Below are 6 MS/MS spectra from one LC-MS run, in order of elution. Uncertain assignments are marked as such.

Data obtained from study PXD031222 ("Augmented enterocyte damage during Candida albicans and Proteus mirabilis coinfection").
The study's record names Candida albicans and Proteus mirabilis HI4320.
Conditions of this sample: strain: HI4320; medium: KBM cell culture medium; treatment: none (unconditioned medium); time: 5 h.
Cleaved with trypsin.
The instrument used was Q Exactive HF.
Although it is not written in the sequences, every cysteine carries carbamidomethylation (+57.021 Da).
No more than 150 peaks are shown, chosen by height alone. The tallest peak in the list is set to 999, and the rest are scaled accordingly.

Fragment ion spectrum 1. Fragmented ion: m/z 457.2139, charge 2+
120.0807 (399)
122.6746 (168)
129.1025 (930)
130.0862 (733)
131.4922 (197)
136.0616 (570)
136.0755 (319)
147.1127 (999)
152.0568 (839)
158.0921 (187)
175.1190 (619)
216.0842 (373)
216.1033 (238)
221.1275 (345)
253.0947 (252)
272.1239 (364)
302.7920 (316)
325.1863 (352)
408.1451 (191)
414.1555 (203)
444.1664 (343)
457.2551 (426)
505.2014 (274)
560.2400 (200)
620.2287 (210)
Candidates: unassigned

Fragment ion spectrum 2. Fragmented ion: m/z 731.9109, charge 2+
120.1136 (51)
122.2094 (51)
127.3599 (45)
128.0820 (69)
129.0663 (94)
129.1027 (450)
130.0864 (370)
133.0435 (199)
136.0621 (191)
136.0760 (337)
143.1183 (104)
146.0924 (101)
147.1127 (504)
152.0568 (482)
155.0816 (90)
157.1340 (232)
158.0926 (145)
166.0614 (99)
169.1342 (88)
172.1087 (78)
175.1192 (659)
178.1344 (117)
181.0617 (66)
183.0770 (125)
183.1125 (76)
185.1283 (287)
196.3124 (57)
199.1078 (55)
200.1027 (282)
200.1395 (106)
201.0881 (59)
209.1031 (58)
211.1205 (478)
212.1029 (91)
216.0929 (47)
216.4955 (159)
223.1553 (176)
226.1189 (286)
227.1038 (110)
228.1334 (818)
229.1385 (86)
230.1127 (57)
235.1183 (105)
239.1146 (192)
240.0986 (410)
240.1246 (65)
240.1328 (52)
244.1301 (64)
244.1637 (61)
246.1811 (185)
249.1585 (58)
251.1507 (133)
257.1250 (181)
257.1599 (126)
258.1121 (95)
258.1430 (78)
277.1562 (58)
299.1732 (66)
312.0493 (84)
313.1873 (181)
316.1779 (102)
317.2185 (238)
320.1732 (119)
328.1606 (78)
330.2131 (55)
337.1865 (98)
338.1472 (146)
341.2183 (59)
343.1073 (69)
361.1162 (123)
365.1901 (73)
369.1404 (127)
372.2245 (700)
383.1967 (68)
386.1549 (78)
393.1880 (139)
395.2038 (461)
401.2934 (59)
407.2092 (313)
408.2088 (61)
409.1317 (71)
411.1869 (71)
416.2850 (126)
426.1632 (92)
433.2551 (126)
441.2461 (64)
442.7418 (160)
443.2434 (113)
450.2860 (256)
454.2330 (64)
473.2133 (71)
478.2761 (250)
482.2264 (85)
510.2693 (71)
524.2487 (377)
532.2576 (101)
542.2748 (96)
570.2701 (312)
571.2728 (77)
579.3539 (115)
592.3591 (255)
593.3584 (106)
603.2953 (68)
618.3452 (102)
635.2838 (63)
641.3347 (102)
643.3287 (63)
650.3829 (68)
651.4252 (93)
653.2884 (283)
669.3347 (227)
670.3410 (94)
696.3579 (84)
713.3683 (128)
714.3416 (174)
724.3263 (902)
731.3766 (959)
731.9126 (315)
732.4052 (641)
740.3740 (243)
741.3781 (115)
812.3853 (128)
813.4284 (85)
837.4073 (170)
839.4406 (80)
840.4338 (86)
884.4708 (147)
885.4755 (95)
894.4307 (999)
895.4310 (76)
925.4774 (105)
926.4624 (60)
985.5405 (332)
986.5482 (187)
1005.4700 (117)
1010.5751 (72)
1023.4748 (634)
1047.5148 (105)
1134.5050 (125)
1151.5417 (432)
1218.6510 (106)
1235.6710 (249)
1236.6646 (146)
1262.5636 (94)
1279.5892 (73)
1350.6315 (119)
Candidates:
1. INIHPTHAYVAVK [99%]
Mass error: -1.4 ppm
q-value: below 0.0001
Source protein: ATP-dependent RNA helicase DbpA (dbpA, B4EU48)
Stretches of unproven order: I1-N2, P5-H7
Peak identities:
mz,ion
129.1027,y1-H2O
130.0864,y1-NH3
136.0760,imm Y
147.1127,y1
200.1395,a2
228.1334,b2
229.1385,b2+i
246.1811,y2
317.2185,y3
341.2183,b3
365.1901,int. NIH
416.2850,y4
442.7418,b8^2
443.2434,b8^2+i
473.2133,int. THAY
478.2761,b4
579.3539,y5
618.3452,y11^2
650.3829,y6
669.3347,int. PTHAYV
670.3410,int. PTHAYV+i
731.9126,p^2
813.4284,b7
884.4708,b8
885.4755,b8+i
985.5405,y9
986.5482,y9+i
1047.5148,b9
1218.6510,y11-NH3
1235.6710,y11
1236.6646,y11+i
Likely also present: IAQQEGIAEEGYR/2 at m/z 732.36, with y1 175.1192, b2 185.1283, b3 313.1873, y3 395.2038, b4 441.2461, y4 524.2487, y5 653.2884, y6 724.3263, y7 837.4073, y8 894.4307, y9 1023.4748, y11 1279.5892, y12 1350.6315

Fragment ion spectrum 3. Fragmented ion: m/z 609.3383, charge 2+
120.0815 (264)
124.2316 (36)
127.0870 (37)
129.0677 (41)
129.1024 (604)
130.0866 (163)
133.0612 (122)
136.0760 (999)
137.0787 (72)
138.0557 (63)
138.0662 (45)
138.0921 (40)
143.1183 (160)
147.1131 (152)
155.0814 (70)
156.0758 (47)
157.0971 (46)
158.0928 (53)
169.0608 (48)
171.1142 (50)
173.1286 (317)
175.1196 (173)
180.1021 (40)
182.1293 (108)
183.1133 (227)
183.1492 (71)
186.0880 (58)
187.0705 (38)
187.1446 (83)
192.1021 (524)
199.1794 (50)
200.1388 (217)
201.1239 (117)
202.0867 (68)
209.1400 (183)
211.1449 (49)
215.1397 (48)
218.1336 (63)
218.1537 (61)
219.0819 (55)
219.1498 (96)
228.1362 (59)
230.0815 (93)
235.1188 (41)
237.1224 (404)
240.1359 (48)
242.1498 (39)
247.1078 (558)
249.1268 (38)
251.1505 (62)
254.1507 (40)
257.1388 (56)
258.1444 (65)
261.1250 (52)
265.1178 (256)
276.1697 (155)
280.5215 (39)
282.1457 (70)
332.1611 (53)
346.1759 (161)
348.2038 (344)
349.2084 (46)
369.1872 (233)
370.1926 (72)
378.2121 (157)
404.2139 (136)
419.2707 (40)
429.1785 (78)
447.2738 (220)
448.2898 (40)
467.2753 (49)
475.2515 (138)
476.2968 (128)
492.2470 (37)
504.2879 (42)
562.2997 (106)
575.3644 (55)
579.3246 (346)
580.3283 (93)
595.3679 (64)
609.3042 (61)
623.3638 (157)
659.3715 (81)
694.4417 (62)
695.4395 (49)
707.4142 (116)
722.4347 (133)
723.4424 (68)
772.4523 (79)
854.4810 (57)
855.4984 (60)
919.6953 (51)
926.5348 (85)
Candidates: no reliable match

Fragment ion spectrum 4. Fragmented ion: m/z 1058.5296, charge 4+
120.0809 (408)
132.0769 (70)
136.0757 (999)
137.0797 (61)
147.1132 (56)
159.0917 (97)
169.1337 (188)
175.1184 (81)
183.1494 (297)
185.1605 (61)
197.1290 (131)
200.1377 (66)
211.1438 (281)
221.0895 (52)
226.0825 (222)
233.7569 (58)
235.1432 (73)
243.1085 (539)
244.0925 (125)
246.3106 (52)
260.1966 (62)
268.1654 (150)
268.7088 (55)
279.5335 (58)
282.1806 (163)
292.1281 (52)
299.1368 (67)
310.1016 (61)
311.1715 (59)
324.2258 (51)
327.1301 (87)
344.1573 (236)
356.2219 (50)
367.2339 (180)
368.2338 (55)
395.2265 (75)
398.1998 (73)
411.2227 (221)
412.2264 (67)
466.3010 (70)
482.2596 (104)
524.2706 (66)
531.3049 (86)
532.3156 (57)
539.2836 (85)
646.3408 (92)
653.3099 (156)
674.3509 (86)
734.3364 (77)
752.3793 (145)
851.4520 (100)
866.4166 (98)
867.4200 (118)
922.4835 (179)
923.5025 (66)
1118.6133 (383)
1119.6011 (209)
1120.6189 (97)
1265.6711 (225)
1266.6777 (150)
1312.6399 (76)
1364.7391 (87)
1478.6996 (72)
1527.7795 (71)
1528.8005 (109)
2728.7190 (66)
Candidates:
1. NQTPEVEAAHSFLSQVTYPLAEAGYYVFPVAVVEETFK [90%]
Mass error: +1.3 ppm
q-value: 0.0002
Source protein: Lipoprotein (PMI2886, B4EZI8)
Stretches of unproven order: N1-Q2, P4-Y25, P29-V30, T36-F37
Peak identities:
mz,ion
120.0809,imm F
136.0757,imm Y
137.0797,imm Y+i
147.1132,y1
169.1337,int. PV-CO
183.1494,int. PL-CO
197.1290,int. PV
211.1438,int. PL
221.0895,int. GY
226.0825,b2-NH3
243.1085,b2
268.1654,int. PVA
282.1806,int. PLA
292.1281,int. AGY
327.1301,b3-NH3
344.1573,b3
367.2339,int. PVAV
368.2338,int. PVAV+i
395.2265,y3
411.2227,int. PLAE
412.2264,int. PLAE+i
466.3010,int. PVAVV
482.2596,int. PLAEA
524.2706,y4
539.2836,int. PLAEAG
653.3099,y5
674.3509,y12-NH3^2
752.3793,y6
851.4520,y7
922.4835,y8
1118.6133,y10
1265.6711,y11
1266.6777,y11+i
1364.7391,y12
1527.7795,y13

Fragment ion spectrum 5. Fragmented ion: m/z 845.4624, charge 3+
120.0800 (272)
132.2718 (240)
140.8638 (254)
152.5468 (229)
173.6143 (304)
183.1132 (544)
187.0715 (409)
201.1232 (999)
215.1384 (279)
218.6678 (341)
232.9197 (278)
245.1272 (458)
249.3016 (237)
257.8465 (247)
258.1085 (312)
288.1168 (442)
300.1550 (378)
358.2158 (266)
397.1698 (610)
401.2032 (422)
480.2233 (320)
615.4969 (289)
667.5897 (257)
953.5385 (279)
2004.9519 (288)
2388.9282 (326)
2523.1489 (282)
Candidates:
1. EVADAITGELLNEIITILNHDLK [60%]
Peak identities:
mz,ion
201.1232,a2
258.1085,int. ADA
288.1168,int. TGE
300.1550,b3
397.1698,b4-H2O
401.2032,int. DAIT
480.2233,int. LNHD
953.5385,y8

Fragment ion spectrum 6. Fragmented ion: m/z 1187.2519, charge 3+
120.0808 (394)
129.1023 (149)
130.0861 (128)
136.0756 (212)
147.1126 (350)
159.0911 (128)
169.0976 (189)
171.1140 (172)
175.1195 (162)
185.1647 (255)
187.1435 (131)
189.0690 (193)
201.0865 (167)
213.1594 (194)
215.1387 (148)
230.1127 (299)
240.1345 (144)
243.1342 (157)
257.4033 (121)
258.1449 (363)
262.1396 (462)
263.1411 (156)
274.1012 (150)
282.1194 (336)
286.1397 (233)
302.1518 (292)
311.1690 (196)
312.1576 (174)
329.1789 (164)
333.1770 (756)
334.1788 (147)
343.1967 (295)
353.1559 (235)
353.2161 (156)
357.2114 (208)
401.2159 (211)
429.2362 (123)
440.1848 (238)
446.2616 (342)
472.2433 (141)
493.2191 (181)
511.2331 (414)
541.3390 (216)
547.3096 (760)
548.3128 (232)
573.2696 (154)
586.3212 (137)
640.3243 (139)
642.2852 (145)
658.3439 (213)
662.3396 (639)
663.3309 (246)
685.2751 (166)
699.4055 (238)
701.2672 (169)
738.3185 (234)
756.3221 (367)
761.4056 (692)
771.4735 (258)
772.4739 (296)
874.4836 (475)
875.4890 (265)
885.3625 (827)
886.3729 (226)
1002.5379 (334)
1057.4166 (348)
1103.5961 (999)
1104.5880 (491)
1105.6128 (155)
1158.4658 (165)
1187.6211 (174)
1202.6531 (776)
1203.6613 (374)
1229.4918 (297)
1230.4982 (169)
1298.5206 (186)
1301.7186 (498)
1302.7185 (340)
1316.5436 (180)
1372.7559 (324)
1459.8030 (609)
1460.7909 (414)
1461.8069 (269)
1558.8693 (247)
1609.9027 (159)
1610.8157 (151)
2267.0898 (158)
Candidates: no confident match